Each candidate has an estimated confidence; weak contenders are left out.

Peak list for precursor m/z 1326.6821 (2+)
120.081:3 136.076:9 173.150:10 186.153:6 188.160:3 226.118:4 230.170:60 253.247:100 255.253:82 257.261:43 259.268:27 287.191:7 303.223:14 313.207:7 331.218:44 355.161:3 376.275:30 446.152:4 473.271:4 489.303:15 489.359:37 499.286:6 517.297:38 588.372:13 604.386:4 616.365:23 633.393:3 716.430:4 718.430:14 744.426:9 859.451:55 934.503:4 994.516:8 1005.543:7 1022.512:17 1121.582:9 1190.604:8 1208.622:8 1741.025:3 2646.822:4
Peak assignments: whole tag = 230.17; b5 = 859.45; b1 = 331.22; b2 = 517.30; y2 = 489.36; y1 = 376.28; b3 = 616.37; b6 = 1022.51; a2 = 489.30; a1 = 303.22; y4 = 718.43; a3 = 588.37; b4 = 744.43; b7 = 1121.58; imm. Y = 136.08; a6 = 994.52; b8 = 1208.62; b8-H2O = 1190.60; y7 = 1005.54; b2-H2O = 499.29; y3 = 604.39; y6 = 934.50; int(TDND) = 446.15; a4 = 716.43
Candidate peptides:
  [+229.1629]-TWVQDYVSLYYATDNDIK[+229.1629]: firm, 99%
PTMs: a TMT 6/10/11-plex tag on the N-terminus and a TMT 6/10/11-plex tag on K18 | Formula: C117[13C]8H184N24[15N]2O37 | Calculated monoisotopic mass: 2651.3525 Da | Mass error: -1.1 ppm | Neutral mass: 2651.350 Da | Order not fixed by the main ion series: L9-Y11, T13-D14

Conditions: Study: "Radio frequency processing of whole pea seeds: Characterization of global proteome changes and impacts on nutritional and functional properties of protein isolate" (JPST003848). The sample derives from Lathyrus oleraceus subsp. oleraceus. Conditions of this sample: material: seed protein isolate. Digestion: trypsin. Measurements were performed with Q Exactive as the instrument.